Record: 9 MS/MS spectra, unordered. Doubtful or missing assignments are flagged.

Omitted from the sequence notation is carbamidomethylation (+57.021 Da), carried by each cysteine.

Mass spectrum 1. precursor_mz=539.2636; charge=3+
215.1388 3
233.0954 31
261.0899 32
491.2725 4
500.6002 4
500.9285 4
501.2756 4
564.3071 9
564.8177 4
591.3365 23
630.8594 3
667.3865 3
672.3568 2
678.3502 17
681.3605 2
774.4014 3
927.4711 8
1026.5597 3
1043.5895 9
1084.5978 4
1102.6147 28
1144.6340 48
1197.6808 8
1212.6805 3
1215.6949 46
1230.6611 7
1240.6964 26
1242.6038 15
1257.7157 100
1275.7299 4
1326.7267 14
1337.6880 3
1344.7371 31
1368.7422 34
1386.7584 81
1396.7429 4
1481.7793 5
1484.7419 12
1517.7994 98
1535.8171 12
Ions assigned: 215.14 int(IT), 233.10 a(2), 261.09 b(2), 591.34 y(4), 678.35 y(10) 2+, 774.40 y(6)-H3PO4, 927.47 b(8)-H3PO4, 1043.59 y(8)-H3PO4, 1144.63 y(9)-H3PO4, 1242.60 y(9), 1257.72 y(10)-H3PO4, 1337.69 y(10)-H2O, 1386.76 y(11)-H3PO4, 1484.74 y(11)
Ranked matches:
  MEITIRNS[+79.9663]PYRR (prob. 95%)

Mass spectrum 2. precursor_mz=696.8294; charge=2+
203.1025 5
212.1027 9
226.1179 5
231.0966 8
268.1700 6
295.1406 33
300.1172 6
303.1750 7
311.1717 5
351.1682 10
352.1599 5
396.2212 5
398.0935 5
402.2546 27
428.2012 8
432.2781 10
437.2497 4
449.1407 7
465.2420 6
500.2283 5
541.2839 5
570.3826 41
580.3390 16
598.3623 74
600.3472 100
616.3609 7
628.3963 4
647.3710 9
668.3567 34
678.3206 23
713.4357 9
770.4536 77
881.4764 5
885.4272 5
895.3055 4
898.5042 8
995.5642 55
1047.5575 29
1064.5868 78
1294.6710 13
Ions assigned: 203.10 a(2), 226.12 int(PQ), 231.10 b(2), 300.12 b(3)-H3PO4, 303.18 y(2), 396.22 int(PQGL), 398.09 b(3), 600.35 y(5), 713.44 y(6), 770.45 y(7), 881.48 y(8)-NH3, 898.50 y(8), 995.56 y(9), 1064.59 y(10)-H3PO4
Ranked matches:
  TES[+79.9663]PQGLPTVQR (prob. 98%)

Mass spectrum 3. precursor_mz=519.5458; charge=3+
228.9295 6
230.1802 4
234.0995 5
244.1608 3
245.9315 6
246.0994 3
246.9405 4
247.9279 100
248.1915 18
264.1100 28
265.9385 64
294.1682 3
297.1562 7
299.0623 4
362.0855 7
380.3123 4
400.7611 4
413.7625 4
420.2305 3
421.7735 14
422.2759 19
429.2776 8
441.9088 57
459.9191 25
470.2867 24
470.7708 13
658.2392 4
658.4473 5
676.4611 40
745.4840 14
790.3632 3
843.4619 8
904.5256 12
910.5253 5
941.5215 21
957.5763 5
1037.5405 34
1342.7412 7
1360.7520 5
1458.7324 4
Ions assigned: 294.17 b(2)
Ranked matches:
  RHS[+79.9663]DENDGGQPHK (prob. 60%)

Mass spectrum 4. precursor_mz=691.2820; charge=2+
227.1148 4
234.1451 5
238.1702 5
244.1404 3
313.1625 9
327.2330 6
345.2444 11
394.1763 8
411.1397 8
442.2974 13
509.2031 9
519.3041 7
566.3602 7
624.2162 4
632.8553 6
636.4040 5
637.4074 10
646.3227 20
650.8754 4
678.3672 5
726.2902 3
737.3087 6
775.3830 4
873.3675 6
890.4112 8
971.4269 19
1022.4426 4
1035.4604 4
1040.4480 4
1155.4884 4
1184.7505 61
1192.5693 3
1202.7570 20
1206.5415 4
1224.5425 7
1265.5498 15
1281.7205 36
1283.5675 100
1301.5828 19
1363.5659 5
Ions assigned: 227.11 b(2)-NH3, 234.15 y(2), 244.14 b(2), 313.16 b(3)-H3PO4, 394.18 y(3), 411.14 b(3), 509.20 y(4), 737.31 y(6), 775.38 b(7)-H3PO4, 873.37 b(7), 890.41 b(8)-H3PO4, 971.43 y(8), 1040.45 y(9)-H3PO4
Ranked matches:
  SRS[+79.9663]PHLDDCSK (prob. 99%)

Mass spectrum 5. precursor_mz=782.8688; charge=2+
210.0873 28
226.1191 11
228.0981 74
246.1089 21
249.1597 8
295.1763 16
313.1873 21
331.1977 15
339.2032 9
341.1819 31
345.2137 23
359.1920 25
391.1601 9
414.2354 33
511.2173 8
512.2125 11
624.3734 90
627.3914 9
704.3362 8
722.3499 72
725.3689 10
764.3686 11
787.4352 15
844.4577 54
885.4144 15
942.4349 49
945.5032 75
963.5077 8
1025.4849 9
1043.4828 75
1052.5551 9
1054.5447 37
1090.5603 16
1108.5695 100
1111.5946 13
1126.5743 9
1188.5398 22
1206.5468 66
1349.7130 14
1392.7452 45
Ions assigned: 228.10 b(3)-H2O, 246.11 b(3), 331.20 a(4), 341.18 b(4)-H2O, 345.21 y(3), 359.19 b(4), 414.24 y(4)-H3PO4, 512.21 y(4), 624.37 y(6)-H3PO4, 704.34 y(6)-H2O, 722.35 y(6), 787.44 y(7)-H3PO4, 844.46 y(8)-H3PO4, 885.41 y(7), 942.43 y(8), 945.50 y(9)-H3PO4, 1043.48 y(9), 1108.57 y(10)-H3PO4, 1188.54 y(10)-H2O, 1206.55 y(10)
Ranked matches:
  GSTIYTGYPLS[+79.9663]PTK (prob. 95%)

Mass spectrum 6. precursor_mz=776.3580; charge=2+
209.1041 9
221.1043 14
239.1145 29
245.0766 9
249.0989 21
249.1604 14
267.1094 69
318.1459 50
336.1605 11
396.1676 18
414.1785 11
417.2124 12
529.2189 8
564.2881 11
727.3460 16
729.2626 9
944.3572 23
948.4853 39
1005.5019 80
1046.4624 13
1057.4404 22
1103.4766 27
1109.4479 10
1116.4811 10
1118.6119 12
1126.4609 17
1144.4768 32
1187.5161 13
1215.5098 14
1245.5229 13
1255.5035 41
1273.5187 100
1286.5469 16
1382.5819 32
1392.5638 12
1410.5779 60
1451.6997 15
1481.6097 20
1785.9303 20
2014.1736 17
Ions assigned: 318.15 b(3)-H2O, 336.16 b(3), 417.21 y(5)-H3PO4, 564.29 y(6)-H3PO4, 948.49 y(10)-H3PO4, 1005.50 y(11)-H3PO4, 1046.46 y(10), 1103.48 y(11)
Ranked matches:
  ATYIGPSTVFGSS[+79.9663]GK (prob. 50%)
  ATYIGPSTVFGS[+79.9663]SGK (prob. 35%)
Localization is not certain.

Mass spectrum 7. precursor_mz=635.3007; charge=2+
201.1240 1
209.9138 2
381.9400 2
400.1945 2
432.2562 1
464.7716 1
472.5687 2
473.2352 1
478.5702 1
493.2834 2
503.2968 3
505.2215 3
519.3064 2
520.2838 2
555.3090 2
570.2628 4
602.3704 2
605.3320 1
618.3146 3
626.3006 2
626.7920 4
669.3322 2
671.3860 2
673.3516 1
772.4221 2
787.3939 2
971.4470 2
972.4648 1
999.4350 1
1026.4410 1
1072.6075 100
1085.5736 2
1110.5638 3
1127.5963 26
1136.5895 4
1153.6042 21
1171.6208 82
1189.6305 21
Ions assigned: 400.19 b(3), 432.26 y(4), 464.77 y(9)-H3PO4 2+, 503.30 y(5), 570.26 b(5)-H3PO4, 602.37 y(6), 626.30 prec-H2O 2+, 626.79 prec-NH3 2+, 669.33 b(6)-H3PO4, 671.39 y(7)-H3PO4, 772.42 y(8)-H3PO4
Ranked matches:
  NERTS[+79.9663]VAGTVR (prob. 70%)
  NERT[+79.9663]SVAGTVR (prob. 20%)
Localization is not certain.

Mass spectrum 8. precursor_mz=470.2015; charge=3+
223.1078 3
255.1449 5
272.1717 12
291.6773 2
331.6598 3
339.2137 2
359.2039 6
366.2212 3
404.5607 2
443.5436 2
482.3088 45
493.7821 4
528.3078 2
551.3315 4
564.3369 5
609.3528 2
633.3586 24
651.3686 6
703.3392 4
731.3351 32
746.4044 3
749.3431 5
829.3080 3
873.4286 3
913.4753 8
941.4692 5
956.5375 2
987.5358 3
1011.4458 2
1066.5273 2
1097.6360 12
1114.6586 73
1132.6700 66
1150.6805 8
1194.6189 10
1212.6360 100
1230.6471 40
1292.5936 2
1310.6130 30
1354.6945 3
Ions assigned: 255.14 y(2)-NH3, 272.17 y(2), 359.20 y(3), 551.33 y(5)-H2O
Ranked matches:
  [-17.0265]-QTS[+79.9663]PVPS[+79.9663]PLSPR (prob. 35%)
  [-17.0265]-QT[+79.9663]SPVPS[+79.9663]PLSPR (prob. 20%)
  [-17.0265]-QTSPVPS[+79.9663]PLS[+79.9663]PR (prob. 5%)
Localization is not certain.

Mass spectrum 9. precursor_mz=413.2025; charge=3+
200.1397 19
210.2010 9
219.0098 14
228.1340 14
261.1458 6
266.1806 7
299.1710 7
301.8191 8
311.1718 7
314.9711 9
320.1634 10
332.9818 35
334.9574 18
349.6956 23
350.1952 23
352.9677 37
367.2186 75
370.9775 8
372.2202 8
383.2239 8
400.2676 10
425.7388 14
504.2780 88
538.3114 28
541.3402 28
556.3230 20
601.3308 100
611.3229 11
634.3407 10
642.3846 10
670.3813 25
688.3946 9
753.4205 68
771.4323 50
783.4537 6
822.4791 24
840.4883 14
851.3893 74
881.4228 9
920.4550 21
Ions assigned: 400.27 y(3), 556.32 y(5)-H3PO4, 783.45 y(7)-H3PO4, 881.42 y(7)
Ranked matches:
  GDALNLSS[+79.9663]PKR (prob. 65%)
  GDALNLS[+79.9663]SPKR (prob. 25%)
Localization is not certain.

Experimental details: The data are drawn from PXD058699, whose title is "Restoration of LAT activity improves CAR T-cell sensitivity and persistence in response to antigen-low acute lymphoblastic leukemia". The sample was taken from Homo sapiens. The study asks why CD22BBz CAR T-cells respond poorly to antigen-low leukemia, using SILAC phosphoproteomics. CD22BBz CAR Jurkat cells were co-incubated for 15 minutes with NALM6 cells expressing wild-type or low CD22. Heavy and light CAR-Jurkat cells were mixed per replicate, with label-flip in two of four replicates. SDS/TCEP lysis, SP3 digestion with Lys-C/trypsin, TiO2 then Fe-NTA phosphopeptide enrichment, high-pH C18 fractionation into 12 concatenated fractions; SILAC (light/medium/heavy) analysed on Q Exactive HF-X. Protease: trypsin. Spectra from Q Exactive HF-X. These are deconvoluted peaks, so an ion of higher charge, the precursor included, can appear at its 1+ m/z.